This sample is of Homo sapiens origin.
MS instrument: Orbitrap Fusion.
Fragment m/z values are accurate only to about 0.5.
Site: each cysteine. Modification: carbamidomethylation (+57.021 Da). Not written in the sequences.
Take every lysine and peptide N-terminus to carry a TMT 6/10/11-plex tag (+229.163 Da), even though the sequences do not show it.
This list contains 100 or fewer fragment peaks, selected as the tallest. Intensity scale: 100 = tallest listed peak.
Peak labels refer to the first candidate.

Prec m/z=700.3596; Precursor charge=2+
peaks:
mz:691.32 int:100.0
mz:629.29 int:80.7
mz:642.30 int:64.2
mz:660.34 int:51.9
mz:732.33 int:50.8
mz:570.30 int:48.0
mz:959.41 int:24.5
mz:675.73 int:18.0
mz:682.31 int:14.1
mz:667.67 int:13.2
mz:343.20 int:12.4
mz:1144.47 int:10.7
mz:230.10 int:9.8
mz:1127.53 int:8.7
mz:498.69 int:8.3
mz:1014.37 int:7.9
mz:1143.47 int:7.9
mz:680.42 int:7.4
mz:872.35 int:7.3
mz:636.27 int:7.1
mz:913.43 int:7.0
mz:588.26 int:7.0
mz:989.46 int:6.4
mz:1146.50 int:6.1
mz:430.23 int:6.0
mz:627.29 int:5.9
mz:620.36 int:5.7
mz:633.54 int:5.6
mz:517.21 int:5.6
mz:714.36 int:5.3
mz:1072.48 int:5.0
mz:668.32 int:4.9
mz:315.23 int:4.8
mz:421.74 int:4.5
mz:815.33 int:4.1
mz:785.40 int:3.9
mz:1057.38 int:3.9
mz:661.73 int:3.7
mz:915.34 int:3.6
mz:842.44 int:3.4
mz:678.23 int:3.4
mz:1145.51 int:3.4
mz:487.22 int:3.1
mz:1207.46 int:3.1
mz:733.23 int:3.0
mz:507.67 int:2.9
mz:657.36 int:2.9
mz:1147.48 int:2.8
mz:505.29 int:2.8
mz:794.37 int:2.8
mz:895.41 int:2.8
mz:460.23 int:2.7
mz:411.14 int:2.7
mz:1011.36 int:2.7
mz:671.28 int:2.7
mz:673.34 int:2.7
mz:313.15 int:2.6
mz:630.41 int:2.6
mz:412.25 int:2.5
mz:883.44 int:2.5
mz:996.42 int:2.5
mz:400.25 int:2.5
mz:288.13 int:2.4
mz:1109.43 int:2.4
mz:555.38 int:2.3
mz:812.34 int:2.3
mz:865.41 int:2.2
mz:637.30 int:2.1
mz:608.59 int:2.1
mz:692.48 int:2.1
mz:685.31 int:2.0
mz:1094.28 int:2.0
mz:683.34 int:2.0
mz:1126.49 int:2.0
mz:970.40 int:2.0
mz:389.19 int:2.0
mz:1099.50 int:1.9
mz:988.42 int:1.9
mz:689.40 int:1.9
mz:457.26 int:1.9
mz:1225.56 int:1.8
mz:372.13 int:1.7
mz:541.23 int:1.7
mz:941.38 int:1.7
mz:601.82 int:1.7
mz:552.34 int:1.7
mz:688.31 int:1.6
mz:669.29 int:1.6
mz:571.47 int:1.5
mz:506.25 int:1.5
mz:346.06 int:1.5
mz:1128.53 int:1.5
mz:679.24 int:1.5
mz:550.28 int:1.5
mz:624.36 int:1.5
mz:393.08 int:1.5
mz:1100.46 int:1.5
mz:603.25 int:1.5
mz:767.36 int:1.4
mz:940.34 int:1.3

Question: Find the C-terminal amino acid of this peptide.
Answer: Arginine, written R.

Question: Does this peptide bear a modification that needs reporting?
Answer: Yes: phosphorylation on T4.

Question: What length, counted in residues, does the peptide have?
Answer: 12 residues.

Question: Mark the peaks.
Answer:
y(2): 288.13
a(1): 315.23
b(1): 343.20
y(3): 389.19
b(2): 430.23
y(4): 460.23
b(3): 487.22
y(5): 517.21
b(4)-H3PO4: 570.30
b(4)-H3PO4 iso1: 571.47
y(6): 588.26
b(5)-H3PO4: 627.29
y(7)-H2O: 657.36
b(4): 668.32
b(4) iso1: 669.29
parent-H2O²⁺: 691.32
y(8): 732.33
y(8) iso1: 733.23
b(7)-H3PO4: 785.40
b(6)-H2O: 794.37
b(6): 812.34
y(9)-H3PO4: 815.33
b(8)-H3PO4: 842.44
b(7)-H2O: 865.41
y(10)-H3PO4: 872.35
b(7): 883.44
y(9)-H2O: 895.41
b(8): 940.34
y(11)-H3PO4: 959.41
b(9): 1011.36
b(10)-H3PO4: 1014.37
y(11): 1057.38
b(11)-H3PO4: 1127.53
b(11)-H3PO4 iso1: 1128.53
b(11)-H2O: 1207.46
b(11): 1225.56

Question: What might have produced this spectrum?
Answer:
  LSGT[Phospho]GSAGATIR, probability 0.98

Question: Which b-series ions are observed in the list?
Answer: b1, b2, b3, b4, b6, b7, b8, b9 and b11.

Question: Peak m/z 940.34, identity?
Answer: At m/z 940.34 the ion is b(8), which denotes the first 8 residues (LSGTGSAG), charge 1+.